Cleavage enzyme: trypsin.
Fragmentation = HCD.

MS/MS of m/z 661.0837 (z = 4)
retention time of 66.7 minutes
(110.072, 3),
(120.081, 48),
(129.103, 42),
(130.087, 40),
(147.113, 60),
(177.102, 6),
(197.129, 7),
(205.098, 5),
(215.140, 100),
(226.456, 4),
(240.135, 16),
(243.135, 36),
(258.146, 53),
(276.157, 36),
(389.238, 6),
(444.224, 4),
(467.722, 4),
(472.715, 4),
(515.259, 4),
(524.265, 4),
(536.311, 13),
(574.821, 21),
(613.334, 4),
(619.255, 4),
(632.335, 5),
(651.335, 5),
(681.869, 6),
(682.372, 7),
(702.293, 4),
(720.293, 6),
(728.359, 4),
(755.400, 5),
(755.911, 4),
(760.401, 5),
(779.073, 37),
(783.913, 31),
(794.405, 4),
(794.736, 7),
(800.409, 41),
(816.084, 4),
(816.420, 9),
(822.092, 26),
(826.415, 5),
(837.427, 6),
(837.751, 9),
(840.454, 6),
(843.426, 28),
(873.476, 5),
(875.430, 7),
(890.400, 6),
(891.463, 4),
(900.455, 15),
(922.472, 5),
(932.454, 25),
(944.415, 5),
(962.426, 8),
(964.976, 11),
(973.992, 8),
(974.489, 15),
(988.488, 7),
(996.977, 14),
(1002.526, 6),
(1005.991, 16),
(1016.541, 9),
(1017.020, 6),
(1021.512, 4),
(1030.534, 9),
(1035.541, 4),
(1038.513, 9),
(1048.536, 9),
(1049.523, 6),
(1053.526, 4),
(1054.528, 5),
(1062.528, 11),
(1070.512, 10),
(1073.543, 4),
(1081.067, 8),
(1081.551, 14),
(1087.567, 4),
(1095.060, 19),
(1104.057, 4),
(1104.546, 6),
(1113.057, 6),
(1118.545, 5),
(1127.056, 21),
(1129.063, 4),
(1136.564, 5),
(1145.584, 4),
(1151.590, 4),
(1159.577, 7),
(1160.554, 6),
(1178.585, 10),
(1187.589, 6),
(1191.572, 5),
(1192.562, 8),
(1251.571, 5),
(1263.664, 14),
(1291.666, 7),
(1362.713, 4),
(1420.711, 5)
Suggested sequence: LEGEREM(+15.99)TLGFVDLLRDDFIEK (prob. 99%)
Mods: oxidation on M7
Molecular formula: C116H185N29O39S
Monoisotopic mass: 2640.3105 Da
Precursor error: -1.8 ppm
Share of listed intensity explained: 56%
Precursor neutral mass: 2640.306 Da
Ion assignments: 120.081 = immonium F; 129.103 = y1-H2O; 130.087 = y1-NH3; 147.113 = y1; 177.102 = int GF-CO; 205.098 = int GF; 215.140 = a2; 243.135 = b2; 258.146 = y2-H2O; 276.157 = y2; 389.238 = y3; 472.715 = b8-H2O^2; 536.311 = y4; 574.821 = y9^2; 632.335 = y10^2; 651.335 = y5; 681.869 = y11^2; 682.372 = y11^2+i; 755.400 = y12^2; 783.913 = y13^2; 800.409 = y20^3; 840.454 = y14^2; 843.426 = y21^3; 922.472 = y7; 944.415 = b8-H2O; 962.426 = b8; 1035.541 = y8; 1053.526 = b18^2; 1118.545 = b19-NH3^2; 1127.056 = b19^2; 1191.572 = y20-NH3^2; 1263.664 = y10; 1362.713 = y11